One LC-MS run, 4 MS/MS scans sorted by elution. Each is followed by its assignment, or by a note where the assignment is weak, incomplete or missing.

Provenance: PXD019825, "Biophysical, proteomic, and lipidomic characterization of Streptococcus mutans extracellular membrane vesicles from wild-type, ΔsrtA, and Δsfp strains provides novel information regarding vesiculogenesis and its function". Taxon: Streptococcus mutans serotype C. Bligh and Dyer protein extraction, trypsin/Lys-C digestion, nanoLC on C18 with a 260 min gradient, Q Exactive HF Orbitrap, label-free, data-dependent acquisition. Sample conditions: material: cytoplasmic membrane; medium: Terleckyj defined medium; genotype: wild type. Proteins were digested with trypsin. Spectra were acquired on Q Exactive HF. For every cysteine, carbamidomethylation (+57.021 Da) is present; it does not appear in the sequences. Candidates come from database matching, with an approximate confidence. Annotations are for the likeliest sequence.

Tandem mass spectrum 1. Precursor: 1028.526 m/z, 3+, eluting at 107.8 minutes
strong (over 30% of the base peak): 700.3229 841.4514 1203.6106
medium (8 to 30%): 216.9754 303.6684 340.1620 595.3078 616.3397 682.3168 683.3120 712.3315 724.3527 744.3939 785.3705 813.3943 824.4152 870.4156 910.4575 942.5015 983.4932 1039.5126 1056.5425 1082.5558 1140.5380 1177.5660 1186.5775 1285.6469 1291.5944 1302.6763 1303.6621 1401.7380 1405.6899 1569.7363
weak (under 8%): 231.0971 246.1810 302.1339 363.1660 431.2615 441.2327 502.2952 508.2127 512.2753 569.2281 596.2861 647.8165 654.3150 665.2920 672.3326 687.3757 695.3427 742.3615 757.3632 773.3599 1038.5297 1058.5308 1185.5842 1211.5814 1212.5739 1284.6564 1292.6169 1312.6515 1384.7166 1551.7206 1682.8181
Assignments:
- 246.1810: y2
- 431.2615: y4
- 502.2952: y5
- 616.3397: y6
- 687.3757: y7
- 744.3939: y8
- 841.4514: y9
- 942.5015: y10
- 1056.5425: y11
- 1203.6106: y12
- 1302.6763: y13
- 1401.7380: y14
- 700.3229: b8
- 910.4575: b10
- 1140.5380: b12
- 1211.5814: b13
- 1312.6515: b14
- 1569.7363: b17
- 1682.8181: b18
- 824.4152: y9-NH3
- 1038.5297: y11-H2O
- 1039.5126: y11-NH3
- 1185.5842: y12-H2O
- 1186.5775: y12-NH3
- 1284.6564: y13-H2O
- 1285.6469: y13-NH3
- 1384.7166: y14-NH3
- 1405.6899: y28-NH3 2+
- 340.1620: b5-H2O
- 569.2281: b7-H2O
- 682.3168: b8-H2O
- 1551.7206: b17-H2O
- 672.3326: a8
- 231.0971: internal TE
- 302.1339: internal TEA
- 363.1660: internal FNT
- 441.2327: internal PITE
Putative peptide: AGAGTNN(+0.98)IPITEATEAGIVVFNTPGANANAVK - low; AGAGTN(+0.98)NIPITEATEAGIVVFNTPGANANAVK - low
Same sequence; the site is what is uncertain.

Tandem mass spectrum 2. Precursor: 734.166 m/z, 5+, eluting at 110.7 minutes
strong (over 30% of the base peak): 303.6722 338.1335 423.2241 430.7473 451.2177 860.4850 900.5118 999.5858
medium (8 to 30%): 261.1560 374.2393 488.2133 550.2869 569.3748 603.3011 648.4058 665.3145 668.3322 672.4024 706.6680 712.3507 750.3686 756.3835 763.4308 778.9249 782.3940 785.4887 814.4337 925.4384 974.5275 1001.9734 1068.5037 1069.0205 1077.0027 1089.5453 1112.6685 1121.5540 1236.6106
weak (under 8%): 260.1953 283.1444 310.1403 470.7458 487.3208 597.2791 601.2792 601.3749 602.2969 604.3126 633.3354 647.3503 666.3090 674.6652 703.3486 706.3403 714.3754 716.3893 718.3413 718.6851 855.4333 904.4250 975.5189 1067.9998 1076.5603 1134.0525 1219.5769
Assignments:
- 260.1953: y2
- 648.4058: y5
- 763.4308: y6
- 860.4850: y7
- 430.7473: y7 2+
- 974.5275: y8
- 1089.5453: y9
- 1236.6106: y10
- 1076.5603: y18 2+
- 1077.0027: b18 2+
- 718.3413: b18 3+
- 1219.5769: y10-NH3
- 855.4333: y14-H2O 2+
- 904.4250: b15-NH3 2+
- 1067.9998: b18-H2O 2+
- 1068.5037: b18-NH3 2+
- 488.2133: internal PDFQ
- 714.3754: internal PDFQLI
Putative peptide: EFKDYLTPDRFTHSSITNIYFDNPDFQLIK via the M+2 peak - fairly high

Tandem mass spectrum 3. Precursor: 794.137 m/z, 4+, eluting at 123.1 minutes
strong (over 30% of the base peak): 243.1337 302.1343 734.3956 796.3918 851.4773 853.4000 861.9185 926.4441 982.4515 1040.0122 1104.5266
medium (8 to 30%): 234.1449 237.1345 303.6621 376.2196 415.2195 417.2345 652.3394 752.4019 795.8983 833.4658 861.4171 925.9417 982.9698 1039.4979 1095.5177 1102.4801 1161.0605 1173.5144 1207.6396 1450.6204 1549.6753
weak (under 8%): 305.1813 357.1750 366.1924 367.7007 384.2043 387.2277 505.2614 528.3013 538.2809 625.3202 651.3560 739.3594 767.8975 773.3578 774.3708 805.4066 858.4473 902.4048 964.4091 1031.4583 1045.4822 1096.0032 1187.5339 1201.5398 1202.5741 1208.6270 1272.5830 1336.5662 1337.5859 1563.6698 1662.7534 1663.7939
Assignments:
- 234.1449: y2
- 305.1813: y3
- 376.2196: y4
- 505.2614: y5
- 652.3394: y6
- 739.3594: y7
- 796.3918: y8
- 853.4000: y9
- 982.4515: y10
- 1095.5177: y11
- 302.1343: b3
- 415.2195: b4
- 528.3013: b5
- 805.4066: b7
- 1039.4979: y20-H2O 2+
- 625.3202: b6-NH3
- 858.4473: b8-H2O
- 243.1337: internal EI
- 357.1750: internal LEGG
Putative peptide: TAEIINYAAEEGLRMEGEVLEGGSFEAASK via the M+2 peak - fairly high

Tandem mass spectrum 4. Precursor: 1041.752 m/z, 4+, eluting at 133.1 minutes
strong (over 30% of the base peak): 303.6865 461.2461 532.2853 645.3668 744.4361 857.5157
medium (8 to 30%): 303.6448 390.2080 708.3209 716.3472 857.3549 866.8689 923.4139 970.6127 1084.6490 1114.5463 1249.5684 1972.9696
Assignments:
- 390.2080: y3
- 461.2461: y4
- 532.2853: y5
- 645.3668: y6
- 744.4361: y7
- 857.5157: y8
- 970.6127: y9
- 1084.6490: y10
- 857.3549: b17-H2O 2+
Putative peptide: GAGM(+15.99)GGGNDEREQTLNQLLIEMDGFEGNENIIVIAATNR via the M+1 peak - very low; GAGMGGGNDEREQTLNQLLIEM(+15.99)DGFEGNENIIVIAATNR via the M+1 peak - very low; GAGM(+15.99)GGGN(+0.98)DEREQTLNQLLIEMDGFEGNENIIVIAATNR - very low; GAGM(+15.99)GGGNDEREQTLN(+0.98)QLLIEMDGFEGNENIIVIAATNR - very low